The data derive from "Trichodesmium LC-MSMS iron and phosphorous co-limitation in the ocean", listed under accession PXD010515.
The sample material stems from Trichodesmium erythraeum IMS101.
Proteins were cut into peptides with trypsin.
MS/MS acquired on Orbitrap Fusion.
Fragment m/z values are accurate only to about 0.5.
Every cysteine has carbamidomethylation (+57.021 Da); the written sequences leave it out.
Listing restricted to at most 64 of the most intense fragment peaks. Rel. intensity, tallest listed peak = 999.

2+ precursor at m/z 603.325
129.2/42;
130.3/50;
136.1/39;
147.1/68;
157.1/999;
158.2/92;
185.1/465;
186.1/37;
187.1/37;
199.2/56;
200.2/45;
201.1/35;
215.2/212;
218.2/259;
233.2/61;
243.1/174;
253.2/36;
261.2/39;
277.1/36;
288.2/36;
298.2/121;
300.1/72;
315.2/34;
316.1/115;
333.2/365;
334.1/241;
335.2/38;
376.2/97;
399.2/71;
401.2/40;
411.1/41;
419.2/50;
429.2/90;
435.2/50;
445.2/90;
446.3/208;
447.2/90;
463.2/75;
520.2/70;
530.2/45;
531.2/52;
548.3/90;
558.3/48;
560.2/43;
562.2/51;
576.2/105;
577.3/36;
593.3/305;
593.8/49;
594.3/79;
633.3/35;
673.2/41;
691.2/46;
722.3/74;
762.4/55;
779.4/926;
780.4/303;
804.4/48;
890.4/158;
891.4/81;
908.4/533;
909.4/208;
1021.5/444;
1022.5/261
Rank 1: AILEGEFIDAK 99%
Modifications: none
Chemical formula: C55H88N12O18
Theoretical neutral mass: 1204.6340 Da
Explained intensity: 70%
Bond coverage: 9 of 10
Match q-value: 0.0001
Protein's organism: Trichodesmium erythraeum
Residues whose order the peaks leave open: A1-I2
What each peak is: 129.2 (y1-H2O); 147.1 (y1); 157.1 (a2); 185.1 (b2); 218.2 (y2); 298.2 (b3); 315.2 (y3-H2O); 316.1 (y3-NH3); 333.2 (y3); 399.2 (a4); 429.2 (y4-NH3); 446.3 (y4); 576.2 (y5-NH3); 577.3 (y5-NH3 iso1); 593.3 (y5); 722.3 (y6); 762.4 (y7-NH3); 779.4 (y7); 780.4 (y7 iso1); 890.4 (y8-H2O); 908.4 (y8); 909.4 (y8 iso1); 1021.5 (y9); 1022.5 (y9 iso1)